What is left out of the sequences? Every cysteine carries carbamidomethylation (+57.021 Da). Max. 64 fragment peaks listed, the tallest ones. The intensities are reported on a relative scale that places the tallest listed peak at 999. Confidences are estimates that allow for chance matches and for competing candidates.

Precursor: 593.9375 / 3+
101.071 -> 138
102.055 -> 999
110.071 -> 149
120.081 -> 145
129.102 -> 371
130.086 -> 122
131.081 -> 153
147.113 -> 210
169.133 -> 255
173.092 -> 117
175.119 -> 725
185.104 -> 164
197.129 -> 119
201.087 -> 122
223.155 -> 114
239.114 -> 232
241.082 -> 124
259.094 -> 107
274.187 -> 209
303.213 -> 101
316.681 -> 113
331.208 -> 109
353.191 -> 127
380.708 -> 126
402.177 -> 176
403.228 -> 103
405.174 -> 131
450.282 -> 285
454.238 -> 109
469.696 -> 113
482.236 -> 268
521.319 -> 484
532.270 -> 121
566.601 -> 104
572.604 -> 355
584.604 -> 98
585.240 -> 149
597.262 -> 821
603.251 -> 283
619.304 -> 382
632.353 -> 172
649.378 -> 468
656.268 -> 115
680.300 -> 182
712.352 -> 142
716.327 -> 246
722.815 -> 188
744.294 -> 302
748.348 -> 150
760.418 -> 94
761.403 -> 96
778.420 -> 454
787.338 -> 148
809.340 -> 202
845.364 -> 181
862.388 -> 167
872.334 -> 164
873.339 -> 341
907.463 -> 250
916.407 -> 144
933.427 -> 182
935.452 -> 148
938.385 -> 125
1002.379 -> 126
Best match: [Formyl]-RPAEDM[Oxidation]EEEQAFKR (confidence 0.85); alternatively anything else (confidence 0.15)
Mods: formylation on the N-terminus and oxidation on M6 | Monoisotopic mass: 1778.7894 Da | Intensity explained: 58% | Measured neutral mass: 1778.791 Da | Order not shown by the fragments: P2-A3
Peak labels: 175.119 = y1, 303.213 = y2, 450.282 = y3, 521.319 = y4, 649.378 = y5, 778.420 = y6, 907.463 = y7, 454.238 = y7++, 185.104 = b1, 353.191 = b3, 482.236 = b4, 597.262 = b5, 744.294 = b6, 873.339 = b7, 1002.379 = b8, 632.353 = y5-NH3, 316.681 = y5-NH3++, 380.708 = y6-H2O++, 680.300 = b6-CH4SO, 809.340 = b7-CH4SO, 938.385 = b8-CH4SO, 572.604 = parent-CH4SO+++, 173.092 = int. AE-CO, 201.087 = int. AE, 241.082 = int. EE-H2O, 259.094 = int. EE, 101.071 = Imm-Q, 102.055 = Imm-E, 120.081 = Imm-F

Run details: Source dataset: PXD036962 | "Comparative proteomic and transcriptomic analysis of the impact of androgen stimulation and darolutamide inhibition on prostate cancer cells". The biological source of the sample is Homo sapiens. Sample details: strain: VCaP; material: prostate cancer cell line. The protease used was trypsin. Acquired on Q Exactive Plus with HCD.